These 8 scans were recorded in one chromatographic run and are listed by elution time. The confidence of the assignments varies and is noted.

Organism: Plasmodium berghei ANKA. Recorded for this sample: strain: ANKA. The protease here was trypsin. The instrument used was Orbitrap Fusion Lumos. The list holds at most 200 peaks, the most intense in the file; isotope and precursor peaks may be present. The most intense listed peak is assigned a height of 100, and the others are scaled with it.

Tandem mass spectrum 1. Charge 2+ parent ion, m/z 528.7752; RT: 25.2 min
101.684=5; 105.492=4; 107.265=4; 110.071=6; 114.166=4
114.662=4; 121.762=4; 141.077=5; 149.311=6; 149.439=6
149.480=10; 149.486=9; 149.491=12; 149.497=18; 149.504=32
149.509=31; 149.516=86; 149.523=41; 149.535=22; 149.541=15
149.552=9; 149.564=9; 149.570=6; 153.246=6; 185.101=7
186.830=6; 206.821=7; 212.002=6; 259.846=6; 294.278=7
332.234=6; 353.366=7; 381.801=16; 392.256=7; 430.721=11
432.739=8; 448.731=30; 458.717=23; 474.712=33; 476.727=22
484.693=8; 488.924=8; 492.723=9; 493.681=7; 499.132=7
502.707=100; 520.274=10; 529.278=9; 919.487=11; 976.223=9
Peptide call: HNDETKKGK
Conf.: very weak
Close rivals: none in contention
Measured neutral mass: 1055.536 Da
Matched peaks:
* 332.234 = y3
* 919.487 = y8
* 110.071 = Imm-H

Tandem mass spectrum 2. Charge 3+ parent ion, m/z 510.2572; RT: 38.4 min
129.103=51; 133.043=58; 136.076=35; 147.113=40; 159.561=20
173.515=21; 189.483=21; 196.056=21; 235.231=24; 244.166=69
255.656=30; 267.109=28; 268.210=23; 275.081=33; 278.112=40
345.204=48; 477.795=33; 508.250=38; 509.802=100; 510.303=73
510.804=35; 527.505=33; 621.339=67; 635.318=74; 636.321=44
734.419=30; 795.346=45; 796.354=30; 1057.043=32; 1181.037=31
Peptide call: ILHEQLC[Carbamidomethyl]NYNPK
Conf.: strong
Close rivals: none in contention
Precursor error: -0.4 ppm
Measured neutral mass: 1527.750 Da
Matched peaks:
* 147.113 = y1
* 244.166 = y2
* 635.318 = y5
* 795.346 = y6
* 621.339 = b5
* 734.419 = b6
* 129.103 = y1-H2O
* 508.250 = int LHEQ
* 133.043 = Imm-C(cam)
* 136.076 = Imm-Y
* 636.321 = y5+i
* 796.354 = y6+i

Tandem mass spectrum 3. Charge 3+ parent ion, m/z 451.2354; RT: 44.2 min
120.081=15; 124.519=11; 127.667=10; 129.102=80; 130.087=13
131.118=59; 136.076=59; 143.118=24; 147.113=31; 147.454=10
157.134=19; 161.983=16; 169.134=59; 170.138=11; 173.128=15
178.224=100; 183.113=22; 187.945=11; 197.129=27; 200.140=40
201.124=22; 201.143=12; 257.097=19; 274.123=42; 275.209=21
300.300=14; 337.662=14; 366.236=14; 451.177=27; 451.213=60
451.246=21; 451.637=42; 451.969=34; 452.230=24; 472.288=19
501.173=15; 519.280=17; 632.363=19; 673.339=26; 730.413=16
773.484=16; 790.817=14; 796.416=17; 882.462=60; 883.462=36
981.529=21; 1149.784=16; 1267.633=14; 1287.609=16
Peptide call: LC[Carbamidomethyl]PVSYIDEKK
Conf.: very strong
Close rivals: none in contention
Precursor error: -0.7 ppm
Measured neutral mass: 1350.684 Da
Matched peaks:
* 147.113 = y1
* 275.209 = y2
* 519.280 = y4
* 632.363 = y5
* 882.462 = y7
* 981.529 = y8
* 274.123 = b2
* 129.102 = y1-H2O
* 130.087 = y1-NH3
* 136.076 = Imm-Y
* 883.462 = y7+i

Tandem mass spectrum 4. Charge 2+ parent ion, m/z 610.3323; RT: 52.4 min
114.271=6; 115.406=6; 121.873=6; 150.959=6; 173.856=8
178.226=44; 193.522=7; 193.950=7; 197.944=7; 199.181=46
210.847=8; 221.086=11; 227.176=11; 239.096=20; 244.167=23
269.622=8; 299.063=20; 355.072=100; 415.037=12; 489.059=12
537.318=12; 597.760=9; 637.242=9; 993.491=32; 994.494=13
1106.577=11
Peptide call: LLGEEYSAIPK
Conf.: moderate
Close rivals: none in contention
Measured neutral mass: 1218.650 Da
Matched peaks:
* 244.167 = y2
* 993.491 = y9
* 1106.577 = y10
* 227.176 = b2
* 199.181 = a2
* 994.494 = y9+i

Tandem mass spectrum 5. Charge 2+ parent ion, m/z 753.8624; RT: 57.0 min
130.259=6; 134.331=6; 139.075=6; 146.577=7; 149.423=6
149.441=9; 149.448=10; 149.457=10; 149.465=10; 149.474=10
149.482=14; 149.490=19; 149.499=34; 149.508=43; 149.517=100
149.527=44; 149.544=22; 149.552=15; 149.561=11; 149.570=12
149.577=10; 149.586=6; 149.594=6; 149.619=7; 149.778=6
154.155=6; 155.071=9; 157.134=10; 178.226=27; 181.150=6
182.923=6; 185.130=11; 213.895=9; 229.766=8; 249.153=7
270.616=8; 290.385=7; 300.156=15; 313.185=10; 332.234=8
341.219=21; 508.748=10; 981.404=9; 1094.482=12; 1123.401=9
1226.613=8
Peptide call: ALDLIC[Carbamidomethyl]DDSYPPK
Conf.: moderate
Close rivals: none in contention
Measured neutral mass: 1505.710 Da
Matched peaks:
* 341.219 = y3
* 981.404 = y8
* 1094.482 = y9
* 185.130 = b2
* 300.156 = b3
* 157.134 = a2

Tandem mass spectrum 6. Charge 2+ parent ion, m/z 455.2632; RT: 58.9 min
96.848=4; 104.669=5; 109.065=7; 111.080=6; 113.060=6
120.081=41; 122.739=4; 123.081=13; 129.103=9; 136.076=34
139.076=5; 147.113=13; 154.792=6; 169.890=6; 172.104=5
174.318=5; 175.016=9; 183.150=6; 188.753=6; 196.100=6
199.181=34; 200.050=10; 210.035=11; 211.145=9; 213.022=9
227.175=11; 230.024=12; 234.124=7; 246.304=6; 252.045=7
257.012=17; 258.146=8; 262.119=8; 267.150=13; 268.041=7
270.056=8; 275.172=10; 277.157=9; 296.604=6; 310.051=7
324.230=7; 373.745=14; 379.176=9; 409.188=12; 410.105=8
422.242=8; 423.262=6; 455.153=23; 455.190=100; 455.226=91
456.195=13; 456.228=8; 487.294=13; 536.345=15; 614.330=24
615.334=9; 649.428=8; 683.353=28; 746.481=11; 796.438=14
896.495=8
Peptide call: IINFFQK
Conf.: moderate
Close rivals: none in contention
Measured neutral mass: 908.512 Da
Matched peaks:
* 147.113 = y1
* 275.172 = y2
* 422.242 = y3
* 683.353 = y5
* 796.438 = y6
* 227.175 = b2
* 129.103 = y1-H2O
* 258.146 = y2-NH3
* 199.181 = a2
* 409.188 = int NFF
* 120.081 = Imm-F

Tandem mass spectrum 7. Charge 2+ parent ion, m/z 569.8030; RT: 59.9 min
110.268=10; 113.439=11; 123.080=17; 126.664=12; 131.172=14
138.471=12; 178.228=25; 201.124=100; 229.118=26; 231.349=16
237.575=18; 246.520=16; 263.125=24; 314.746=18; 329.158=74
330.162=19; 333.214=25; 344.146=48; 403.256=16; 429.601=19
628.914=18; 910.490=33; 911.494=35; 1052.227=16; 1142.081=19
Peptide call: DLDVSYLSVK
Conf.: weak
Close rivals: none in contention
Measured neutral mass: 1137.591 Da
Matched peaks:
* 333.214 = y3
* 910.490 = y8
* 229.118 = b2
* 344.146 = b3
* 201.124 = a2
* 911.494 = y8+i

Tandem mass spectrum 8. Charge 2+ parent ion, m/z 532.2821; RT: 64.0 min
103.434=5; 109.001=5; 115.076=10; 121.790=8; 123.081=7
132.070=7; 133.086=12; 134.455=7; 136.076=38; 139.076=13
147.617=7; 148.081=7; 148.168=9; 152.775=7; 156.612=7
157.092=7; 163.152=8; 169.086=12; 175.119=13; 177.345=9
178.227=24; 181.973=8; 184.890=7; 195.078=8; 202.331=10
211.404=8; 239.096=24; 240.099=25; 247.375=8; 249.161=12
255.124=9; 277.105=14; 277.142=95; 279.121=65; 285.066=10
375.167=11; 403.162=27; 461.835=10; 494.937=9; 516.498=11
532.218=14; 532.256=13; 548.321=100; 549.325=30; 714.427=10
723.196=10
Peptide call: [Gln->pyro-Glu]-QQYIPLYR
Conf.: very weak
Close rivals: none in contention
Measured neutral mass: 1062.550 Da
Matched peaks:
* 175.119 = y1
* 548.321 = y4
* 240.099 = b2
* 403.162 = b3
* 375.167 = a3
* 136.076 = Imm-Y
* 549.325 = y4+i